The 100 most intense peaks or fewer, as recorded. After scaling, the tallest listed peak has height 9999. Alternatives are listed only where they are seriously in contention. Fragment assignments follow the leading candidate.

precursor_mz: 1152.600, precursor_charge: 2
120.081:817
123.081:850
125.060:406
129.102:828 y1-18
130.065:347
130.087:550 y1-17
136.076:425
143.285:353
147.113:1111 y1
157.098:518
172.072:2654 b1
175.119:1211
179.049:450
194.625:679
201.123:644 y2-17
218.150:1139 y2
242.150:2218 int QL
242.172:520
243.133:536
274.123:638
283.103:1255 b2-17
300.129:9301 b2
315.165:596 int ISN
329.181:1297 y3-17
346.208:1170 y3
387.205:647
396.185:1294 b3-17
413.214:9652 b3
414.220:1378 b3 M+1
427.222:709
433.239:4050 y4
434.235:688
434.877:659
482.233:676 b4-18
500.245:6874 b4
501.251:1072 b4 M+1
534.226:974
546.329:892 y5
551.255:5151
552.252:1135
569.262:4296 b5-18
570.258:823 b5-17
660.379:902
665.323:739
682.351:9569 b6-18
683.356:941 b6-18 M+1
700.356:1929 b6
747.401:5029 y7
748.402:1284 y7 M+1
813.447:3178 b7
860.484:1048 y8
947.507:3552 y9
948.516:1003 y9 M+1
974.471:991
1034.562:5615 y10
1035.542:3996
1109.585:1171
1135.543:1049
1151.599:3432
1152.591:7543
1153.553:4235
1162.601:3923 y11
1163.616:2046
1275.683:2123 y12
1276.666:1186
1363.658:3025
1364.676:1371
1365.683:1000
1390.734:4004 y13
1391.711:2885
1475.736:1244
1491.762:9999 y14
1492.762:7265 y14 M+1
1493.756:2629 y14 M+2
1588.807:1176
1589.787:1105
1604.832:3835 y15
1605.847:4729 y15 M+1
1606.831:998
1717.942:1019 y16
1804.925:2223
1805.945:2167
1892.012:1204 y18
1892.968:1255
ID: [Carbamyl]-QQLSSLITDLQSSISNLSQAK
P(correct): 99%
Modified residues: carbamylation on the N-terminus
Molecular formula: C96H166N28O37
Explained intensity: 67%
Bond coverage: 19 of 20
Protein: Nuclear mitotic apparatus protein 1 (NUMA1, Q14980)
Protein positions: 462-482
Precursor neutral mass: 2303.185 Da
Residues whose order the peaks leave open: S15-N16

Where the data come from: The sample under study is from Homo sapiens. The sample: run type: fraction series; strain: HEK293; material: cells; fraction: 03. The enzyme used for digestion was trypsin. The experiment used HCD for fragmentation.